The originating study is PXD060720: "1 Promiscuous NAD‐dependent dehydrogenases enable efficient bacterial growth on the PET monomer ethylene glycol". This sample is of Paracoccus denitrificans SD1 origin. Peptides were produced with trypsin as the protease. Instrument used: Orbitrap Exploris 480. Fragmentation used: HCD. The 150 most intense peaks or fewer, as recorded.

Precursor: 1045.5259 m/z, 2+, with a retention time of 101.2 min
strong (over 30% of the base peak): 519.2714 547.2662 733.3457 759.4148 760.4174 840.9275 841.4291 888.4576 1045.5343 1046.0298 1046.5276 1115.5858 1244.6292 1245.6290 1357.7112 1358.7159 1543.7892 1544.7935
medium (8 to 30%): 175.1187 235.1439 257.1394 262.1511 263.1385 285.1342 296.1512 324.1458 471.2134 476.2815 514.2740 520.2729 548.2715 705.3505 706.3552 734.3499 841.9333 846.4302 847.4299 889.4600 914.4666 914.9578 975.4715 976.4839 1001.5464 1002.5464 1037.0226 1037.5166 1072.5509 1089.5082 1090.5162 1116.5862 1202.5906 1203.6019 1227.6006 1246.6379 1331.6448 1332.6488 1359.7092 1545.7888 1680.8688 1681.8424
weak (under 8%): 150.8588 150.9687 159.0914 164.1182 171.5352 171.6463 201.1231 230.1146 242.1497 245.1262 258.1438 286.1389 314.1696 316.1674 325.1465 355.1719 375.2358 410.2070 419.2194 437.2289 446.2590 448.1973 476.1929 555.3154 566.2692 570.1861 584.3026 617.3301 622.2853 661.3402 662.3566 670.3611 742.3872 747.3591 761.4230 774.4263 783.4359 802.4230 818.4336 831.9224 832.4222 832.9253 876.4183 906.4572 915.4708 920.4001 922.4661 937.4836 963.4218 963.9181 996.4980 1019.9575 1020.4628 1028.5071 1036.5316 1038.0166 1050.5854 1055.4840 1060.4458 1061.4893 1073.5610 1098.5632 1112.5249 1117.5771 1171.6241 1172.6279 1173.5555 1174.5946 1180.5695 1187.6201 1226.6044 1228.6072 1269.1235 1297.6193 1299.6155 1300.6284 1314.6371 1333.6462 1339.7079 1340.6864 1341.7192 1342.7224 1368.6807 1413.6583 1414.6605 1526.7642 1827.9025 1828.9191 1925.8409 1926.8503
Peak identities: 175.1187 is y1 +R | 262.1511 is y2 +S | 375.2358 is y3 +I | 476.2815 is y4 +T | 662.3566 is y5 +W | 759.4148 is y6 +P | 888.4576 is y7 +E | 1001.5464 is y8 +I | 1115.5858 is y9 +N | 1244.6292 is y10 +E | 1357.7112 is y11 +L | 1543.7892 is y12 +W | 840.9275 is y13(2+) +H | 1827.9025 is y14 +F | 914.4666 is y14(2+) | 263.1385 is b2 +VY | 410.2070 is b3 +F | 547.2662 is b4 +H | 733.3457 is b5 +W | 846.4302 is b6 +L | 975.4715 is b7 +E | 1089.5082 is b8 +N | 1202.5906 is b9 +I | 1331.6448 is b10 +E | 1828.9191 is b14 | 914.9578 is b14(2+) | 742.3872 is y6-17 | 1098.5632 is y9-17 | 1227.6006 is y10-17 | 1339.7079 is y11-18 | 1340.6864 is y11-17 | 670.3611 is y11-18(2+) | 1526.7642 is y12-17 | 831.9224 is y13-18(2+) | 832.4222 is y13-17(2+) | 245.1262 is b2-18 | 235.1439 is a2 | 519.2714 is a4 | 705.3505 is a5 | 818.4336 is a6 | 1036.5316 is precursor-18(2+) | 1037.0226 is precursor-17(2+) | 1045.5343 is precursor(2+) | 201.1231 is IS internal | 257.1394 is FH-28 internal | 285.1342 is FH internal | 296.1512 is HW-28 internal | 324.1458 is HW internal | 437.2289 is HWL internal | 448.1973 is YFH internal | 471.2134 is FHW internal | 566.2692 is HWLE internal | 159.0914 is immonium W | 258.1438 is FH-28 internal isotope | 286.1389 is FH internal isotope | 325.1465 is HW internal isotope | 520.2729 is a4 isotope | 548.2715 is b4 isotope | 706.3552 is a5 isotope | 734.3499 is b5 isotope | 760.4174 is y6 isotope | 761.4230 is y6 2nd isotope | 832.9253 is y13-17(2+) isotope | 841.4291 is y13(2+) isotope | 841.9333 is y13(2+) 2nd isotope | 847.4299 is b6 isotope | 889.4600 is y7 isotope | 1002.5464 is y8 isotope | 1037.5166 is precursor-17(2+) isotope | 1038.0166 is precursor-17(2+) 2nd isotope | 1046.0298 is precursor(2+) isotope | 1046.5276 is precursor(2+) 2nd isotope | 1090.5162 is b8 isotope | 1116.5862 is y9 isotope | 1203.6019 is b9 isotope | 1228.6072 is y10-17 isotope | 1245.6290 is y10 isotope | 1246.6379 is y10 2nd isotope | 1332.6488 is b10 isotope | 1333.6462 is b10 2nd isotope | 1358.7159 is y11 isotope | 1359.7092 is y11 2nd isotope | 1544.7935 is y12 isotope | 1545.7888 is y12 2nd isotope
Possible peptides: {"VYFHWLENIEPWTISR": "firm"}
Chemical formula: C101H140N24O25; Theoretical neutral mass: 2089.0421 Da; Precursor mass error: -2.3 ppm; Bonds covered: 14 of 15; Protein: Valine--tRNA ligase (valS, A1B4H8); Species: Paracoccus denitrificans